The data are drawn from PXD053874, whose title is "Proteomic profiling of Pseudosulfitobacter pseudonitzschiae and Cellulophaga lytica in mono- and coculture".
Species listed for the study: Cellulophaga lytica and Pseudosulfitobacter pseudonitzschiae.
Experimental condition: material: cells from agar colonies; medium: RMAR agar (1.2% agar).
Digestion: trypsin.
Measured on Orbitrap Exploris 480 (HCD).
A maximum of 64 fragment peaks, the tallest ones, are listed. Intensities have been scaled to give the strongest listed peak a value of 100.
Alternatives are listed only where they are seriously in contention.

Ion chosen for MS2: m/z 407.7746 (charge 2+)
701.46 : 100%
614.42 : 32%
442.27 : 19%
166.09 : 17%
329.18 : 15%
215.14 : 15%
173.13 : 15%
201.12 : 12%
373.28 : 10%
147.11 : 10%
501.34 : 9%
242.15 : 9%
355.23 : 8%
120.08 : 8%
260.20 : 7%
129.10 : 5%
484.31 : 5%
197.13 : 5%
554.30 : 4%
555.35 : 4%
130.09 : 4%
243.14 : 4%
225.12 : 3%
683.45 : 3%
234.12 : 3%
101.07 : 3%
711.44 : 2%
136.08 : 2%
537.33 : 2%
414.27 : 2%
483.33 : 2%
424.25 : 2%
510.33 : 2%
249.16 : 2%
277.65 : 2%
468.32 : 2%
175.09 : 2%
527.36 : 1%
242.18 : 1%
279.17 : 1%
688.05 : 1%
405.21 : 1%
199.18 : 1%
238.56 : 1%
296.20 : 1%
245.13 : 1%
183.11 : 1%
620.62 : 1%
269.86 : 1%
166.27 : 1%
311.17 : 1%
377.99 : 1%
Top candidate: ISLQLIK, probability 99%
Modified residues: none; Theoretical neutral mass: 813.5324 Da; Precursor error: +2.8 ppm; Measured neutral mass: 813.535 Da
Ion assignments: 101.07 Imm-Q, 129.10 y1-H2O, 130.09 y1-NH3, 147.11 y1, 173.13 a2, 183.11 b2-H2O, 201.12 b2, 242.15 int LQ, 260.20 y2, 296.20 b3-H2O, 311.17 int SLQ-H2O, 329.18 int SLQ, 355.23 int LQL, 373.28 y3, 414.27 a4, 424.25 b4-H2O, 442.27 b4, 468.32 int LQLI, 483.33 y4-H2O, 484.31 y4-NH3, 501.34 y4, 527.36 a5, 555.35 b5, 614.42 y5, 683.45 y6-H2O, 701.46 y6